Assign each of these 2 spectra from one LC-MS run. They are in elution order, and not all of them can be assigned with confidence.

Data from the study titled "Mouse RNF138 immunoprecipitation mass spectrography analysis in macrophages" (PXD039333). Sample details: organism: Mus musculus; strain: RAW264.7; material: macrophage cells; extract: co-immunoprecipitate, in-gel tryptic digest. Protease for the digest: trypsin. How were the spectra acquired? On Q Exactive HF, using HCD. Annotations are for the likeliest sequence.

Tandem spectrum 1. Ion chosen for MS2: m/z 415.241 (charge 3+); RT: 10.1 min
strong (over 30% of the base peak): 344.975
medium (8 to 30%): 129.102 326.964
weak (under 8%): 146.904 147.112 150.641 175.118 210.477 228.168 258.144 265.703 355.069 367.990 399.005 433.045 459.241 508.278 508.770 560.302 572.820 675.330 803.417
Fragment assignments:
147.112 y(1)
560.302 y(4)
675.330 y(5)
803.417 y(6)
459.241 y(7)++
508.770 y(8)++
572.820 y(9)++
228.168 b(2)
129.102 y(1)-H2O
258.144 y(2)-NH3
Possible peptides:
* VKVNKDD[Carbamidomethyl]IQK: less likely

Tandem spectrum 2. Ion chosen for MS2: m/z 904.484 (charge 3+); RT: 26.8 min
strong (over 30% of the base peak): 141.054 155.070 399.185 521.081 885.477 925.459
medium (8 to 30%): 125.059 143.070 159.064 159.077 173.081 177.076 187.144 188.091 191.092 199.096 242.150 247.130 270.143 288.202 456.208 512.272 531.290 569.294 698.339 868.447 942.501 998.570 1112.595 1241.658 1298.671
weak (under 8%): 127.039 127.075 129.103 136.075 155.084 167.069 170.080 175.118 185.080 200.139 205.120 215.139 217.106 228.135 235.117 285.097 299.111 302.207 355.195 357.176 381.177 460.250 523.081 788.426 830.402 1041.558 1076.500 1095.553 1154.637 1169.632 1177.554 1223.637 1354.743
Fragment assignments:
247.130 y(2)
215.139 b(2)
1041.558 b(9)
1154.637 b(10)
1112.595 b(20)++
357.176 y(3)-H2O
512.272 b(9)-H2O++
187.144 a(2)
Possible peptides:
* TIDDLKNQILNLTTDNANILLQID: highly likely
Calculated monoisotopic mass: 2710.4389 Da; Bond coverage: 5 of 23